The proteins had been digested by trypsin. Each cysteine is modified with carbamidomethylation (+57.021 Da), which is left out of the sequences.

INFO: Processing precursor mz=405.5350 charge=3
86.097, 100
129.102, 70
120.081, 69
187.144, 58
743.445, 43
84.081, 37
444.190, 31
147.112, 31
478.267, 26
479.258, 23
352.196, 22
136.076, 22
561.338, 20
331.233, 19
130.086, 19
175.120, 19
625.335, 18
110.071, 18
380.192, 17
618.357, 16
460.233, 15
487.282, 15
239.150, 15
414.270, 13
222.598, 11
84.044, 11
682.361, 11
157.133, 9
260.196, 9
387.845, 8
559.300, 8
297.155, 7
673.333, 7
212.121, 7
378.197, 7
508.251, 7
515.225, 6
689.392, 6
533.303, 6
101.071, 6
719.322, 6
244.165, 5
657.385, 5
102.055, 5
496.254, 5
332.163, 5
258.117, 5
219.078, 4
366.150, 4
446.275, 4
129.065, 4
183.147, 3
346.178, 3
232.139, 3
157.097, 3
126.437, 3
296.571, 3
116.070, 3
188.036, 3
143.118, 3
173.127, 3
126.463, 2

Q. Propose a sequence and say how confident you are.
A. EKGM[Oxidation]AGFM[Oxidation]ALK (firm, 99%)

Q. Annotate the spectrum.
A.
mz,ion
147.112,y1
260.196,y2
331.233,y3
478.267,y4
625.335,y5
682.361,y6
129.102,y1-H2O
130.086,y1-NH3
414.270,y4-CH4SO
561.338,y5-CH4SO
618.357,y6-CH4SO
689.392,y7-CH4SO
297.155,b3-H2O
444.190,b4-H2O
222.598,b4-H2O^2+
515.225,b5-H2O
258.117,b5-H2O^2+
719.322,b7-H2O
102.055,a1
332.163,M[Oxidation]AL internal
366.150,FM[Oxidation]A internal
84.044,immonium E-H2O
84.081,immonium K-NH3
86.097,immonium L/I
120.081,immonium F

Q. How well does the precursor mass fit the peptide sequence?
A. The m/z should be 405.5351 in theory, so the error is -0.3 ppm.

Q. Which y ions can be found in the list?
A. y1, y2, y3, y4, y5 and y6.